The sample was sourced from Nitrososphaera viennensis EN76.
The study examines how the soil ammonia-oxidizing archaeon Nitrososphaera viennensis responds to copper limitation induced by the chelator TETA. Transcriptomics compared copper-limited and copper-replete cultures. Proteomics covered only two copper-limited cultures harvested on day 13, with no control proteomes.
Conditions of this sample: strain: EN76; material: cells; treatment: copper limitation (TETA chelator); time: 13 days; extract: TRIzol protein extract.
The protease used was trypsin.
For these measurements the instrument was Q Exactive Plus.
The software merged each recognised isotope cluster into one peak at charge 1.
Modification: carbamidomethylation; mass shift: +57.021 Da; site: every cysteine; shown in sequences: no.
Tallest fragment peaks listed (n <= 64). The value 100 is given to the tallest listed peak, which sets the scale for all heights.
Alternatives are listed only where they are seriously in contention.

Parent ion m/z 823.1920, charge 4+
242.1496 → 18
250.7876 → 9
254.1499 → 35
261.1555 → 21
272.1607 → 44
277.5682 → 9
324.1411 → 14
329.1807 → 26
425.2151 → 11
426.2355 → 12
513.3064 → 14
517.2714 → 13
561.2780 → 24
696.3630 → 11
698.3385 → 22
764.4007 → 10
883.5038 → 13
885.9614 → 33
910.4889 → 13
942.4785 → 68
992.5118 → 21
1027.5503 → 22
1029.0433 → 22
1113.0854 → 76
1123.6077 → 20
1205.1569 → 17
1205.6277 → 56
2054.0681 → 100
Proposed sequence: IASIQVGVNPSGIAVNPDTNRIYVIHHYNK, 0.90
PTMs: none; Formula: C147H233N43O43; Calculated mass: 3288.7367 Da; Explained intensity: 55%; Protein match: 40-residue YVTN family beta-propeller repeat protein (NVIE_012200, A0A060HIV7); Protein's organism: Nitrososphaera viennensis; Measured neutral mass: 3288.739 Da
Ion assignments: 261.16 y2 | 561.28 y4 | 698.34 y5 | 910.49 y7 | 942.48 y15^2+ | 2054.07 y17 | 272.16 b3 | 513.31 b5 | 1123.61 b12 | 254.15 b3-18 | 242.15 int(IQ) | 329.18 int(SIQ) | 426.24 int(PSGIA)